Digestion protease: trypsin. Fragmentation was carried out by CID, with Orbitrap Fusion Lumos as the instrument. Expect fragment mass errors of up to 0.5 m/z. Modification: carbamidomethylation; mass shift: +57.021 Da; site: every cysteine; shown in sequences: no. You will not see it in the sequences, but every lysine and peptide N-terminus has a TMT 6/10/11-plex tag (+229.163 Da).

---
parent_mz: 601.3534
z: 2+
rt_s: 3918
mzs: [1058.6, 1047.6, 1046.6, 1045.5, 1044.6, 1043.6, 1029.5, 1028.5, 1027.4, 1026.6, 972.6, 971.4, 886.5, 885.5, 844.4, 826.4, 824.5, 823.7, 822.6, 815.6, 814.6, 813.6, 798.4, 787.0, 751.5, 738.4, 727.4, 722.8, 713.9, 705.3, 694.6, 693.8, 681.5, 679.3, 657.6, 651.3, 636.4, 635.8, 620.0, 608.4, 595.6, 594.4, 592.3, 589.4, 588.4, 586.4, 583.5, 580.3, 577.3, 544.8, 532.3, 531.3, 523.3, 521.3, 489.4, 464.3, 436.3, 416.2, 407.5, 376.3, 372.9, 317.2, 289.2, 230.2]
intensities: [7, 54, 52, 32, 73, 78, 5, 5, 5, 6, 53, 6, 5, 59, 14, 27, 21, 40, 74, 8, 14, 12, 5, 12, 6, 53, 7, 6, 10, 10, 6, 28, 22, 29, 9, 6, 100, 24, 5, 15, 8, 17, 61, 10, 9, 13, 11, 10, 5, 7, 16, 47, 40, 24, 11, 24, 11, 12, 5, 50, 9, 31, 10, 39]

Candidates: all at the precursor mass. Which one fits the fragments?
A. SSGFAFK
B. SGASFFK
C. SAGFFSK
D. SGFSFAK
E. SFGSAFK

Pick E, SFGSAFK. Tally of matched b and y ions: 9 for A, 7 for B, 7 for C, 8 for D and 12 for E.

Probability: 99%
Explained peaks:
m/z 376.3: y1+
m/z 523.3: y2+
m/z 594.4: y3+
m/z 681.5: y4+
m/z 738.4: y5+
m/z 885.5: y6+
m/z 317.2: b1+
m/z 464.3: b2+
m/z 521.3: b3+
m/z 608.4: b4+
m/z 679.3: b5+
m/z 826.4: b6+
m/z 577.3: y3-NH3+
m/z 289.2: a1+
m/z 436.3: a2+
m/z 580.3: a4+
m/z 651.3: a5+
m/z 798.4: a6+
m/z 592.3: parent-H2O++
m/z 595.6: y3+ isotope
m/z 886.5: y6+ isotope